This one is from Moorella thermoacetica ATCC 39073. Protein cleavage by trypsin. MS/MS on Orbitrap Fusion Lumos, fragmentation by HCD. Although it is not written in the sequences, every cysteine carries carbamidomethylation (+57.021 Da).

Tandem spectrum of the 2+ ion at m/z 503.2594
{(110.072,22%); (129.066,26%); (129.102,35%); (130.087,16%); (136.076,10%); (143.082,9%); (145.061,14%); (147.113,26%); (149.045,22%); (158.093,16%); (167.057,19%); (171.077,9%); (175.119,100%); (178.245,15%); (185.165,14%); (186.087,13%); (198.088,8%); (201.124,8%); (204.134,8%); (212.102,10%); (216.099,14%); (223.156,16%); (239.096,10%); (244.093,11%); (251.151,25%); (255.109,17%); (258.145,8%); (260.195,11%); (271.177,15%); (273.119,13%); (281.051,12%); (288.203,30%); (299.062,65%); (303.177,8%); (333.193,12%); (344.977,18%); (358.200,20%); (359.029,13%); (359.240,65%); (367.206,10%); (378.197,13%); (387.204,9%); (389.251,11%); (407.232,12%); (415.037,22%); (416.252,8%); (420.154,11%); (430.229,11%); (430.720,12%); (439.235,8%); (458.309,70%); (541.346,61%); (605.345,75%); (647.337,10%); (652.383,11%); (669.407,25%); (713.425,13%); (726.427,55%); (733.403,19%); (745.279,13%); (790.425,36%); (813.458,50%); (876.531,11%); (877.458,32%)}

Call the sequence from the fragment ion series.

With a charge of 2+, the precursor at m/z 503.2594 amounts to 1004.504 Da as a neutral molecule.

y series read C-terminus first; origin at water plus a proton (19.018):
y1 175.119: +156.101 = R
y2 288.203: +113.084 = L/I
y3 359.240: +71.037 = A
y4 458.309: +99.069 = V
y5 605.345: +147.036 = M(+15.99)
y6 733.403: +128.058 = Q
y7 790.425: +57.022 = G
y8 877.458: +87.033 = S
Remainder from the last y ion to MH+: 128.05 = a gap that fits Q, or A + G (order open)

Here is the b series, read from the N-terminus and starting from a proton (1.007):
b ion 129.066: +128.059 = a gap that fits Q, or A + G (order open)
b ion 216.099: +87.033 = S
b ion 273.119: +57.020 = G

Sequence with mass gaps: [128.059]SGQM[Oxidation]VALR. Read L as L or I.

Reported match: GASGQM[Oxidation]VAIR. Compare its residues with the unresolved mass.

GA accounts for the 128.059 gap (calc. 128.059).
Calculated mass 1004.507 Da; observed 1004.504 Da.

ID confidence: almost certain, 99%
Annotation: y(1) (175.12) | y(5) (605.35) | y(4) (458.31) | y(3) (359.24) | y(5)-CH4SO (541.35) | y(7)-CH4SO (726.43) | y(8)-CH4SO (813.46) | y(7) (790.43) | y(8) (877.46) | y(2) (288.20) | b(2) (129.07) | y(6)-CH4SO (669.41) | y(6) (733.40) | b(4)-H2O (255.11) | y(1)-NH3 (158.09) | y(2)-NH3 (271.18) | b(3) (216.10) | int. SG (145.06) | b(4) (273.12) | int. GQ (186.09) | y(8)-CH4SO²⁺ (407.23) | y(8)-NH3²⁺ (430.72) | y(8)-H2O²⁺ (430.23) | int. SGQM[Oxidation] (420.15) | y(6)²⁺ (367.21) | y(7)-NH3²⁺ (387.20) | y(8)²⁺ (439.24) | b(3)-H2O (198.09) | y(5)²⁺ (303.18)